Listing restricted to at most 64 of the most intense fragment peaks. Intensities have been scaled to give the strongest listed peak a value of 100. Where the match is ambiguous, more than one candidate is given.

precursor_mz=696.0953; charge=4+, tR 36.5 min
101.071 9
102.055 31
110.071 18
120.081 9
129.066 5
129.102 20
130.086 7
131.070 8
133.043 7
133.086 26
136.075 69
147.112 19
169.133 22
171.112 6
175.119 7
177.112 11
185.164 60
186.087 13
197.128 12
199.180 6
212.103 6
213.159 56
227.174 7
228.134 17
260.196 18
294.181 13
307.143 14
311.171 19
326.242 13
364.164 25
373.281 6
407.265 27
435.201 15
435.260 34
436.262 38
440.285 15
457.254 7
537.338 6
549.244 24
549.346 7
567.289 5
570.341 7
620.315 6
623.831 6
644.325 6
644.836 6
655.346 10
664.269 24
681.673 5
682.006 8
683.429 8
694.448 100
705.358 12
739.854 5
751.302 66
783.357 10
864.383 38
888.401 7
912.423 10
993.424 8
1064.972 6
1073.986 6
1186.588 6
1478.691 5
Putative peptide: VILNPVNAGQPLHASNYELSDNAGC[+57.0215]K (confidence 0.99)
Modified residues: carbamidomethylation on C25
Molecular formula: C119H189N35O40S
Share of listed intensity explained: 61%
Cleavages seen: 14 of 25
Organism: Homo sapiens
Stretches of unproven order: V1-I2, V6-Q10, P11-Y17
Labelled peaks: 101.071 -> Q immonium; 102.055 -> E immonium; 110.071 -> H immonium; 129.066 -> int AG; 129.102 -> y1-H2O; 130.086 -> y1-NH3; 133.043 -> C(cam) immonium; 136.075 -> Y immonium; 147.112 -> y1; 169.133 -> int PV-CO; 185.164 -> a2; 186.087 -> int NA; 197.128 -> int PV; 199.180 -> int IL-CO; 212.103 -> int NP; 213.159 -> b2; 227.174 -> int IL; 228.134 -> int LN; 307.143 -> y2; 311.171 -> int NPV; 326.242 -> b3; 364.164 -> y3; 435.201 -> y4; 440.285 -> b4; 537.338 -> b5; 549.244 -> y5; 567.289 -> int PVNAGQ; 620.315 -> int PLHASN; 664.269 -> y6; 751.302 -> y7; 864.383 -> y8; 888.401 -> y16²⁺; 993.424 -> y9; 1064.972 -> y20-NH3²⁺

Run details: The sample was obtained from Homo sapiens. The sample: run type: fraction series; strain: HCCLM3; material: cells; health: hepatocellular carcinoma; method: Q Exactive, data-dependent LC-MS/MS. The fragments were produced by HCD.